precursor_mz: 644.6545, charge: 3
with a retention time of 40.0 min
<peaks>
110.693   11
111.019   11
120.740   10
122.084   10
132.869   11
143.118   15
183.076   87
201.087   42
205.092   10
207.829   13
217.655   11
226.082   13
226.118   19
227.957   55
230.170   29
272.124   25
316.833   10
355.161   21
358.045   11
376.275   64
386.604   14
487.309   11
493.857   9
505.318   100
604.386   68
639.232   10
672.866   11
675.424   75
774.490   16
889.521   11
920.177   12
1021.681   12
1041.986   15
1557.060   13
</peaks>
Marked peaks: 376.275 y1, 505.318 y2, 604.386 y3, 675.424 y4, 774.490 y5, 889.521 y6, 201.087 b2, 272.124 b3, 487.309 y2-18, 183.076 b2-18, 355.161 b4-18, 230.170 intact tag
Peptide call: [Acetyl]-SAATEQQNNGDVAVEK[TMT6plex] - 99%
Modified residues: acetylation on the N-terminus and a TMT 6/10/11-plex tag on K16 | Molecular formula: C76[13C]4H131N22[15N]O32 | Calculated mass: 1930.9435 Da | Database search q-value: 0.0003 | From protein: Bacchus (Bacc, Q9VQF7) | Protein positions: 2-17 | Species: Drosophila melanogaster | Order not fixed by the main ion series: S1-A2, T4-G10

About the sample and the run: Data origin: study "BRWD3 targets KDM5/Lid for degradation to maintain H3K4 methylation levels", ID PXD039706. The sample was prepared from Drosophila melanogaster. The study asks how the Cul4-DDB1 substrate receptor BRWD3 controls H3K4 methylation in Drosophila. Anti-HA immunoprecipitates from embryos expressing BRWD3-HA and from Oregon-R control embryos (three biological replicates each) were TMT-labelled, pooled and analysed together to find BRWD3 interactors. Sample conditions: material: embryos; time: 18-24 h after egg laying; extract: anti-HA immunoprecipitation; mixed conditions: BRWD3-HA IP and Oregon-R control IP, 3 replicates each. Enzyme used for proteolysis: trypsin. Data were collected with HCD fragmentation on Orbitrap Fusion.